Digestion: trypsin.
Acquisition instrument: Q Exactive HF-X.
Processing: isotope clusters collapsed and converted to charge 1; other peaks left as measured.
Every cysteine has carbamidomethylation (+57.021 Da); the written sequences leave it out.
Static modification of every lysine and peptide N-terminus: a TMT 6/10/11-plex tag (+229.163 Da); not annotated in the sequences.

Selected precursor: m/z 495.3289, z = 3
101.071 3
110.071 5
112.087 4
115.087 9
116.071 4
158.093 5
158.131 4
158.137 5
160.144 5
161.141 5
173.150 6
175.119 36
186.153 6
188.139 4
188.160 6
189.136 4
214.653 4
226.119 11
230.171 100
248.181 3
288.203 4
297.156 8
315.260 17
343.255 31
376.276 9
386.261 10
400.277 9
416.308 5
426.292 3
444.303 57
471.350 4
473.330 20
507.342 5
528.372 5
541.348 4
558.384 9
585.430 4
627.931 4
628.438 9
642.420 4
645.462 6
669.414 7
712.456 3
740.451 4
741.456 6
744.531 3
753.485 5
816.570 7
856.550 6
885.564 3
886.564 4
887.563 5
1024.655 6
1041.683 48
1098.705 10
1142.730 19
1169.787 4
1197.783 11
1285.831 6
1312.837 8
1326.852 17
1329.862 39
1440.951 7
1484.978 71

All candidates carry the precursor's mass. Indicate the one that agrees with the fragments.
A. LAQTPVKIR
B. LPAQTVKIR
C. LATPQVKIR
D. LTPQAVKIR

Answer: D (LTPQAVKIR).

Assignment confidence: confident, 99%
Annotated peaks: 175.12 -> y1; 288.20 -> y2; 645.46 -> y3; 744.53 -> y4; 343.26 -> b1; 444.30 -> b2; 669.41 -> b4; 740.45 -> b5; 158.09 -> y1-NH3; 628.44 -> y3-NH3; 426.29 -> b2-H2O; 315.26 -> a1; 416.31 -> a2; 712.46 -> a5; 297.16 -> internal PQA; 528.37 -> internal AVK; 753.49 -> internal PQAVK; 101.07 -> imm(Q); 112.09 -> imm(R-NH3); 230.17 -> whole tag